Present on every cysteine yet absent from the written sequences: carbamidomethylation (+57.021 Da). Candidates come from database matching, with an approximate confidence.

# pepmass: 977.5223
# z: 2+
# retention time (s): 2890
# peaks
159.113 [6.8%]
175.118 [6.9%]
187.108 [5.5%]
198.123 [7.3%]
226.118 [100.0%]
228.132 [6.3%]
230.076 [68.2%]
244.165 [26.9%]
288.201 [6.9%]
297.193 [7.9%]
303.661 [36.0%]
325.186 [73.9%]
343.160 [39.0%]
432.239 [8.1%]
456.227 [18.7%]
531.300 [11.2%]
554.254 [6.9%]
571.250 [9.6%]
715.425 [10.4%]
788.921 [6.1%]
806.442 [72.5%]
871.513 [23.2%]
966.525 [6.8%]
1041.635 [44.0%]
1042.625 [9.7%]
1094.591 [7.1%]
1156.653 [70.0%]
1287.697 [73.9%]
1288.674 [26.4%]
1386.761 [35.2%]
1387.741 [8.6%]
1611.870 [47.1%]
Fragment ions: y2 +PK (244.165), y4 +ST (432.239), y7 +AIV (715.425), y9 +GV (871.513), y11 +GL (1041.635), y12 +N(+0.98) (1156.653), y13 +M (1287.697), y14 +V (1386.761), y16 +PQ (1611.870), y16(2+) (806.442), b2 +ND (230.076), b3 +I (343.160), int(VS-CO) (159.113), int(VS) (187.108), int(PQ-CO) (198.123), int(PQ) (226.118), int(QV) (228.132), int(PQV) (325.186), int(PQVM) (456.227), int(PQVMN(+0.98)) (571.250)
Peptide matches: {"NDIPQVMN(+0.98)GLGVAIVSTPK": 0.99}
Modified residues: deamidation on N8
Mass error: +3.0 ppm
Backbone bonds with an ion: 10 of 18
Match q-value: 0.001
Order not shown by the fragments: N1-D2, P4-Q5, G9-L10, G11-V12, A13-V15, S16-T17, P18-K19

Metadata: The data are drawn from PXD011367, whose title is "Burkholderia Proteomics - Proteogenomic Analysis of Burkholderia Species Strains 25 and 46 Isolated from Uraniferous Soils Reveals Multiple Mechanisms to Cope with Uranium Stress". The sample was sourced from Burkholderia sp. H5.7(2011). Recorded for this sample: strain: SRS-46; genome: SAMN08567954; material: cells; treatment: untreated (no uranium); dose: 0 µM uranium; time: 1 day; medium: 4 M medium with 0.04% yeast extract. The proteins underwent trypsin digestion. Mass spectrometer: Q Exactive.